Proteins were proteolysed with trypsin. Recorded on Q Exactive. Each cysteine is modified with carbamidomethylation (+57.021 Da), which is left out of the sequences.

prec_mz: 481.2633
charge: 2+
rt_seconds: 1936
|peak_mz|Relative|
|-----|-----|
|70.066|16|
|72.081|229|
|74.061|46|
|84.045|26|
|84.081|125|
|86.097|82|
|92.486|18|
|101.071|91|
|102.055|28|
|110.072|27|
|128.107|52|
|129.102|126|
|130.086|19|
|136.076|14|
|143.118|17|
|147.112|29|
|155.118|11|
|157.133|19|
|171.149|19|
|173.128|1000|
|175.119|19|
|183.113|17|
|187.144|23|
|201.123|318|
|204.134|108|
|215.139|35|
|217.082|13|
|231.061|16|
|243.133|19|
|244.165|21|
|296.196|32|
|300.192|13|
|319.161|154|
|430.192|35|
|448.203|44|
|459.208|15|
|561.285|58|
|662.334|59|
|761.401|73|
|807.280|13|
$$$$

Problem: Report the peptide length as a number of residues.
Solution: The peptide has 9 residues.

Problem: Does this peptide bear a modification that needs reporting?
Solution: Affirmative: deamidation on N7.

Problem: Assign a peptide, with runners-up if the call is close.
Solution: TVVTLEN(+0.98)GK
Reliability: 99%

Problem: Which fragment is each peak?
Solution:
72.081,imm V
74.061,a1
84.045,imm E-H2O
84.081,imm K-NH3
86.097,imm L/I
102.055,imm E
129.102,y1-H2O
130.086,y1-NH3
147.112,y1
173.128,a2
183.113,b2-H2O
187.144,internal TL-CO
201.123,b2
204.134,y2
215.139,internal TL
243.133,internal LE
300.192,b3
319.161,y3
430.192,y4-H2O
448.203,y4
459.208,internal TLEN(+0.98)
561.285,y5
662.334,y6
761.401,y7

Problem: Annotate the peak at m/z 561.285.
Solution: The peak at m/z 561.285 is assigned to y5, which represents the last 5 residues (LENGK), charge 1+.

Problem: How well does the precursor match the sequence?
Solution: The m/z should be 481.2637 in theory, so the error is -0.8 ppm.